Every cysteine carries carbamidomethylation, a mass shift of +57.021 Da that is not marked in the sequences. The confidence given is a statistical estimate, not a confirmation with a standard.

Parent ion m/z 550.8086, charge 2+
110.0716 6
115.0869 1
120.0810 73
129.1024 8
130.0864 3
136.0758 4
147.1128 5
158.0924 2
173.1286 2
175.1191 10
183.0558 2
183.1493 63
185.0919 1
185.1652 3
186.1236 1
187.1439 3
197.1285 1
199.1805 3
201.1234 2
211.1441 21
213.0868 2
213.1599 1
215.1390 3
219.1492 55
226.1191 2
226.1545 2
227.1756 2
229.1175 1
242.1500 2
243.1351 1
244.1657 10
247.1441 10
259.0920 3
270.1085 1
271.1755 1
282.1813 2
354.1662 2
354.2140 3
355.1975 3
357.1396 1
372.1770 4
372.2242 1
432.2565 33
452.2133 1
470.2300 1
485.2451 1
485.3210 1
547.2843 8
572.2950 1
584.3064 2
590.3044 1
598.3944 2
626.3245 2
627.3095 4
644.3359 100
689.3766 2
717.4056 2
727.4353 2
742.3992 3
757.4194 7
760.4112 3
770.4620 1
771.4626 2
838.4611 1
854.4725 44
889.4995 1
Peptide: FVPLPDGSLR 0.99
PTMs: none; Calculated monoisotopic mass: 1099.6026 Da; Backbone bonds with an ion: 6 of 9; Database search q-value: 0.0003
Fragment assignments:
175.1191	y1
432.2565	y4
547.2843	y5
644.3359	y6
757.4194	y7
854.4725	y8
247.1441	b2
158.0924	y1-17
271.1755	y2-17
626.3245	y6-18
627.3095	y6-17
219.1492	a2
173.1286	int SL-28
183.1493	int PL-28
185.0919	int PD-28
197.1285	int VP
201.1234	int SL
211.1441	int PL
213.0868	int PD
270.1085	int PDG
357.1396	int PDGS
120.0810	imm(F)

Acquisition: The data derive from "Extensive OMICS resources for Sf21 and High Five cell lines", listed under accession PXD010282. Species in the dataset: Spodoptera frugiperda and Trichoplusia ni. Experimental condition: strain: Sf21; material: cells; extract: tryptic peptides, high pH reversed-phase prefractionated; method: MaxQuant Andromeda peak list, HCD FTMS. Protein cleavage by trypsin. Peaks come from MaxQuant's processed lists, in which most multiply charged fragments are given as 1+.